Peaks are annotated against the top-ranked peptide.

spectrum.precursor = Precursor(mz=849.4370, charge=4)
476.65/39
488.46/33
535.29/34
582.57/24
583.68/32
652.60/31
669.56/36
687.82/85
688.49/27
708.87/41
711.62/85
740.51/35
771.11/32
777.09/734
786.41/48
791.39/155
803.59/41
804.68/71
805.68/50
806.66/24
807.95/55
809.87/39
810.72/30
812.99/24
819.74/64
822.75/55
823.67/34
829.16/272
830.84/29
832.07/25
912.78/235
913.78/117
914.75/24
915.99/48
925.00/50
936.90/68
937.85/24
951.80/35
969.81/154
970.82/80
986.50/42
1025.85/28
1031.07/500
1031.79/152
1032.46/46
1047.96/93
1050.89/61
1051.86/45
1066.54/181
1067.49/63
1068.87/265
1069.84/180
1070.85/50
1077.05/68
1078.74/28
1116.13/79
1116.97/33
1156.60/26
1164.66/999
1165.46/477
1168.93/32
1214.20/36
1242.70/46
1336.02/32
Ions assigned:
- y6, 652.60
- y18³⁺, 687.82
- b9-H2O, 804.68
- b9, 822.75
- b9 13C, 823.67
- y8, 912.78
- y8 13C, 913.78
- b10, 969.81
- b10 13C, 970.82
- y9, 1025.85
- b11, 1068.87
- b11 13C, 1069.84
- b14, 1336.02
Top candidate: APSPSPIATFVPVAPDSHFSIHNLPYGVFSSR - 0.90
Formula: C158H232N40O44; Mass error: +1.3 ppm; Intensity explained: 20%; Bonds covered: 7 of 31; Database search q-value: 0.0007; Precursor neutral mass: 3393.719 Da

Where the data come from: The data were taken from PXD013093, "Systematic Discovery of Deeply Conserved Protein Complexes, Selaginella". Sample species: Selaginella moellendorffii. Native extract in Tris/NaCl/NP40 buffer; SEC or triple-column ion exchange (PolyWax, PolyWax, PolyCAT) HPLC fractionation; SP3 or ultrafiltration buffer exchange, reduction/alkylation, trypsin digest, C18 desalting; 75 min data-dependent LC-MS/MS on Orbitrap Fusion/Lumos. Sample conditions: run type: fraction series; material: green tissue; extract: native protein extract, size exclusion chromatography; fraction: SEC fraction 26. The protease used was trypsin. Data acquired on Orbitrap Fusion Lumos. Fragment tolerance: 0.5 m/z.